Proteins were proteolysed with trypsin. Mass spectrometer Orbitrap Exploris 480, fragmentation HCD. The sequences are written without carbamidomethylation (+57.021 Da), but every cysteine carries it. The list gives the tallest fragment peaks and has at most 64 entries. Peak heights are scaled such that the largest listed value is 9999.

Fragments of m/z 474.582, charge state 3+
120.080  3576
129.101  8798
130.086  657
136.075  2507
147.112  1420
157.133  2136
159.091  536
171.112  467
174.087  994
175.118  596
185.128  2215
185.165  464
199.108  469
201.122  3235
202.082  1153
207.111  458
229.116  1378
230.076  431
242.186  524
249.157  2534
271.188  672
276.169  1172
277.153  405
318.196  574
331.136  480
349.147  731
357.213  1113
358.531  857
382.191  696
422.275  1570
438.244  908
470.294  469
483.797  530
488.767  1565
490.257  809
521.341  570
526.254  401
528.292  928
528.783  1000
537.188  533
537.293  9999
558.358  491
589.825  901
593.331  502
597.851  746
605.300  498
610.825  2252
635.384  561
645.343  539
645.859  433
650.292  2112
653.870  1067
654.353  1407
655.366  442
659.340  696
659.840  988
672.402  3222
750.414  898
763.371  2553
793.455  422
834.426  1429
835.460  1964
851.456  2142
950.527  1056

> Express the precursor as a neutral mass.
Neutral mass: 1420.724 Da; formula: (m/z − 1.00728) × 3.

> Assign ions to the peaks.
{"120.080": "imm. F", "174.087": "a2", "175.118": "y1", "202.082": "b2", "331.136": "b3-H2O", "349.147": "b3", "358.531": "y9+++", "438.244": "y7++", "488.767": "y8++", "528.292": "y9-H2O++", "528.783": "y9-NH3++", "537.293": "y9++", "610.825": "y10++", "645.343": "y11-H2O++"}

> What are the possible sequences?
1) NSFPTFATQRPR 0.99